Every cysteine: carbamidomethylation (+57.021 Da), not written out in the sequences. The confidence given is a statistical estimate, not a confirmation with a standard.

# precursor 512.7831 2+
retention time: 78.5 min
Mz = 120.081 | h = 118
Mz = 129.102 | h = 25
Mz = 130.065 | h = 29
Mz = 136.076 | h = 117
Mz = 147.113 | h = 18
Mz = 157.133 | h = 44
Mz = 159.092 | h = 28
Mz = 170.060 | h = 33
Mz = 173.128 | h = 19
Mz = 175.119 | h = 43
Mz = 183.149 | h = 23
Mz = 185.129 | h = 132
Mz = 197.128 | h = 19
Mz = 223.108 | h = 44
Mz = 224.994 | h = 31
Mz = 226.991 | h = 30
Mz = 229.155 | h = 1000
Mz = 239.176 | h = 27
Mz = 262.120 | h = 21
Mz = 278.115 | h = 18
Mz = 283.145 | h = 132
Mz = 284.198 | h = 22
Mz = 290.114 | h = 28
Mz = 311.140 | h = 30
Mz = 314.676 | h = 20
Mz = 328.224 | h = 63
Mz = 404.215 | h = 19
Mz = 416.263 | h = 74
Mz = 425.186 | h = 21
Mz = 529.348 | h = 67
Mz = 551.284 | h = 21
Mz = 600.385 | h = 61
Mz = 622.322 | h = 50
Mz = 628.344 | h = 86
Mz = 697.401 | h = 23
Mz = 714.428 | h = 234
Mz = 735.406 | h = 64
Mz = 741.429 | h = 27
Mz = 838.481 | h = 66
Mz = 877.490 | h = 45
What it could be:
  FYNALGAIR 99%
PTMs: none; Molecular formula: C48H73N13O12; Monoisotopic mass: 1023.5502 Da; Explained intensity: 32%; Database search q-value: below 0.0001; Protein: Probable oxalyl-CoA decarboxylase OxcA (oxcA, O53639); Protein positions: 378-386; Species: Mycobacterium tuberculosis
Ion assignments: 175.119 -> y1+ | 416.263 -> y4+ | 529.348 -> y5+ | 600.385 -> y6+ | 714.428 -> y7+ | 877.490 -> y8+ | 311.140 -> b2+ | 425.186 -> b3+ | 697.401 -> y7-NH3+ | 283.145 -> a2+ | 120.081 -> immonium F | 136.076 -> immonium Y

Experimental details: Biological source: Mycobacterium tuberculosis H37Rv. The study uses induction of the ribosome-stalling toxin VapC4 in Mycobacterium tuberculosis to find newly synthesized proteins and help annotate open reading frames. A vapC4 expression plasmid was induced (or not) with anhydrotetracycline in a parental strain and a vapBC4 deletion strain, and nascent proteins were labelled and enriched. The sample was digested using trypsin. The instrument in this experiment was Orbitrap Eclipse.